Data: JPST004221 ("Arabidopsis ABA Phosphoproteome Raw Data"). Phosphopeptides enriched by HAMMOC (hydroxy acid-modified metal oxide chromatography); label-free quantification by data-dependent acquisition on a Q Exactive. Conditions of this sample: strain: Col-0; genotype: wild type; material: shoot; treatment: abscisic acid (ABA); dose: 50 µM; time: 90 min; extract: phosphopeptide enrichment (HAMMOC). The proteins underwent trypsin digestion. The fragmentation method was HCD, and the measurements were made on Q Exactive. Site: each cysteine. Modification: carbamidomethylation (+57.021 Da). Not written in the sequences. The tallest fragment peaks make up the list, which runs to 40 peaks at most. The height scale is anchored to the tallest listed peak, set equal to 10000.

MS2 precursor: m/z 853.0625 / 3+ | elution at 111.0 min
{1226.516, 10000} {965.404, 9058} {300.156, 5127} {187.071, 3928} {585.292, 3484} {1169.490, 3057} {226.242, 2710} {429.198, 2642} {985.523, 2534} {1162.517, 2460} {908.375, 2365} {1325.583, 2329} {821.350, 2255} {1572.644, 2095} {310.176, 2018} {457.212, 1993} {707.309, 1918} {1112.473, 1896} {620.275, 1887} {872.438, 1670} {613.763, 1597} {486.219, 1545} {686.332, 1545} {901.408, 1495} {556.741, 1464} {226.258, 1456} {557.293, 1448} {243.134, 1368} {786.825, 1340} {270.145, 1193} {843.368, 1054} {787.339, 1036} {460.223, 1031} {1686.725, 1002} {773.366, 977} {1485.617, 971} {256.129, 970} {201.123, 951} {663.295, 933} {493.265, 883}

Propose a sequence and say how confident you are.
DALEGVTSVISCVGGFGSNSYM[Oxidation]YK (prob. 99%)

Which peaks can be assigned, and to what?
187.071 b(2); 201.123 internal VT; 243.134 internal LE; 300.156 b(3); 310.176 y(2); 429.198 b(4); 457.212 y(3); 460.223 internal VISC; 486.219 b(5); 556.741 y(9)(2+); 557.293 a(6); 585.292 b(6); 613.763 y(11)(2+); 620.275 y(4); 663.295 y(12)(2+); 686.332 b(7); 707.309 y(5); 773.366 b(8); 786.825 y(14)(2+); 821.350 y(6); 843.368 y(15)(2+); 872.438 b(9); 901.408 y(8)-CH4SO; 908.375 y(7); 965.404 y(8); 985.523 b(10); 1112.473 y(9); 1162.517 y(11)-CH4SO; 1169.490 y(10); 1226.516 y(11); 1325.583 y(12); 1485.617 y(13); 1572.644 y(14)